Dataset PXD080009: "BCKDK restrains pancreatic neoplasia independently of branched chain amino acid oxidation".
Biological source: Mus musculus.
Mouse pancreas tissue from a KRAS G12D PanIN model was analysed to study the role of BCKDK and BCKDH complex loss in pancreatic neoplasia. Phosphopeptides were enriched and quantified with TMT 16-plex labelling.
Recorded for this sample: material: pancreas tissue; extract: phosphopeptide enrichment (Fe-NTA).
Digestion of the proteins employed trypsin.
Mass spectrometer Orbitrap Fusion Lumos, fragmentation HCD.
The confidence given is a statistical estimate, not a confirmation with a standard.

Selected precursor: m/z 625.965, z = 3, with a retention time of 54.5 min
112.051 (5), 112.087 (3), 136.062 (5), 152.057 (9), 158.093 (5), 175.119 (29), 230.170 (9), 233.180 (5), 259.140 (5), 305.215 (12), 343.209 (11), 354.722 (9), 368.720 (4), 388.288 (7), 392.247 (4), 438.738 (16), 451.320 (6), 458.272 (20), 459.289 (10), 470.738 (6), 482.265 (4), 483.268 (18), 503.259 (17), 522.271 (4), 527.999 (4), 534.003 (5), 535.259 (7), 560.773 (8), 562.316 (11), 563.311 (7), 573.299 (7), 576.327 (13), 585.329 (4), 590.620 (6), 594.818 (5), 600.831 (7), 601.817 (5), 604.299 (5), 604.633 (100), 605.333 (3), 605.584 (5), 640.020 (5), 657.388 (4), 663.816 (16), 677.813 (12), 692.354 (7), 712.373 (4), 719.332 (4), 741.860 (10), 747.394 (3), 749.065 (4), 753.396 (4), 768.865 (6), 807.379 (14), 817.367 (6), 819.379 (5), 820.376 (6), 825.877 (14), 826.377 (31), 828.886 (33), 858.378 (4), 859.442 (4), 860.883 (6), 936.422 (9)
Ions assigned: 175.119 = y1 +R; 522.271 = y4 +M[Oxidation]VT; 470.738 = y7++ +FRD; 535.259 = y8++ +E; 392.247 = b1 +[TMTpro]-S; 563.311 = b3 +GN; 692.354 = b4 +E; 807.379 = b5 +D; 936.422 = b6 +E; 677.813 = b9++ +FRD; 158.093 = y1-NH3; 259.140 = y2-NH3; 458.272 = y4-CH4SO; 573.299 = y5-CH4SO; 438.738 = y7-CH4SO++; 503.259 = y8-CH4SO++; 604.633 = prec-CH4SO+++; 112.087 = immonium R-NH3; 305.215 = whole tag
Leading candidate: [TMTpro]-SGNEDEFRDM[Oxidation]VTR (near certain)
Chemical formula: C70[13C]7H123N21[15N]2O29S
Calculated monoisotopic mass: 1874.8753 Da
Intensity explained: 44%
Backbone bonds with an ion: 7 of 12
Precursor neutral mass: 1874.873 Da
Residues the ladder does not order: G2-N3, F7-D9, M10-T12